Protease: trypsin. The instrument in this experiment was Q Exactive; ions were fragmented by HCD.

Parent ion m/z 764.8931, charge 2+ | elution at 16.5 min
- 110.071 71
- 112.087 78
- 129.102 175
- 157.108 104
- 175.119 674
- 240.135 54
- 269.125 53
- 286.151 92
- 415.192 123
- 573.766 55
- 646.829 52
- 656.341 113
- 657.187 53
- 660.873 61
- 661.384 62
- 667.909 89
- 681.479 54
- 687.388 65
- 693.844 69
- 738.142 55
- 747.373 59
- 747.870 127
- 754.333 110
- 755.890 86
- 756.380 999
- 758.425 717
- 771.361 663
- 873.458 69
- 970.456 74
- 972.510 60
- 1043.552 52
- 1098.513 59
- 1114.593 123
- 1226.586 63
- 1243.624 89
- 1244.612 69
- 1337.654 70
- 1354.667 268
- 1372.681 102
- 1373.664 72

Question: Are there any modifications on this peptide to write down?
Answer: No, nothing to report.

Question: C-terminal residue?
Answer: That is arginine (R).

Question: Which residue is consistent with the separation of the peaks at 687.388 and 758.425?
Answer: The observed gap, 71.037, agrees with the residue mass of alanine (A), 71.037.

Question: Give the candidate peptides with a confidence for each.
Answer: REEAAVDAQQQKR
Confidence: almost certain, 99%
Alternatives: none close

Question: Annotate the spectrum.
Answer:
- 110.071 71 none
- 112.087 78 imm. R-NH3
- 129.102 175 none
- 157.108 104 y1-H2O
- 175.119 674 y1
- 240.135 54 none
- 269.125 53 b2-NH3
- 286.151 92 b2
- 415.192 123 b3
- 573.766 55 none
- 646.829 52 none
- 656.341 113 b6
- 657.187 53 none
- 660.873 61 none
- 661.384 62 none
- 667.909 89 none
- 681.479 54 none
- 687.388 65 y5
- 693.844 69 none
- 738.142 55 none
- 747.373 59 none
- 747.870 127 none
- 754.333 110 b7-NH3
- 755.890 86 parent-H2O(2+)
- 756.380 999 parent-NH3(2+)
- 758.425 717 y6
- 771.361 663 b7
- 873.458 69 y7
- 970.456 74 b9
- 972.510 60 y8
- 1043.552 52 y9
- 1098.513 59 b10
- 1114.593 123 y10
- 1226.586 63 b11
- 1243.624 89 y11
- 1244.612 69 none
- 1337.654 70 b12-NH3
- 1354.667 268 b12
- 1372.681 102 y12
- 1373.664 72 none

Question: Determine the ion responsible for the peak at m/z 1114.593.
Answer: At m/z 1114.593: y10, corresponding to the last 10 residues (AAVDAQQQKR), charge 1+.